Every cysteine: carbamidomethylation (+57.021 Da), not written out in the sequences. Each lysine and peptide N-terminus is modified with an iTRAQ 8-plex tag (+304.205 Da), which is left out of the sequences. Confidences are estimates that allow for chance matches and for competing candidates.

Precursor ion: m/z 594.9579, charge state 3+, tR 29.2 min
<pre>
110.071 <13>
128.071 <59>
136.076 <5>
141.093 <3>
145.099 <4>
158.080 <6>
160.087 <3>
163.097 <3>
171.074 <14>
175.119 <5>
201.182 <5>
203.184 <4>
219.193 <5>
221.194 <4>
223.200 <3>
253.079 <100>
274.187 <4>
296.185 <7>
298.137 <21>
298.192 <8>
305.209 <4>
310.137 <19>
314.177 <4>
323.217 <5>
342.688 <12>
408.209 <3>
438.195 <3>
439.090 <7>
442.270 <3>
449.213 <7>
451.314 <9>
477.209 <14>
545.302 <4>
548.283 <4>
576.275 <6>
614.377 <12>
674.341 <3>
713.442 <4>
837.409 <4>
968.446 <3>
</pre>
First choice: HGQGMMYEAAEVR
Estimated confidence: high
Theoretical neutral mass: 1781.8496 Da
Precursor mass error: +1.3 ppm
Matched intensity: 17%
Cleavages seen: 9 of 12
Protein match: Trans-1,2-dihydrobenzene-1,2-diol dehydrogenase (C7M84_009693, A0A423T623)
Protein positions: 280-292
Protein's organism: Penaeus vannamei
Neutral mass: 1781.852 Da
Order not shown by the fragments: G2-Q3, A9-E11
Peak assignments: 110.071 is immonium H, 136.076 is immonium Y, 175.119 is y1, 274.187 is y2, 305.209 is cleaved tag, 314.177 is b3^2+, 342.688 is b4^2+, 408.209 is b5^2+, 442.270 is b1, 545.302 is y5, 674.341 is y6, 837.409 is y7, 968.446 is y8

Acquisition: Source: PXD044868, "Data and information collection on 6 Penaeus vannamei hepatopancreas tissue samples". Sample organism: Penaeus vannamei. The sample: material: hepatopancreas; treatment: white spot syndrome virus infection; time: 12 h post infection. Digestion of the proteins employed trypsin. Data acquired on Q Exactive HF.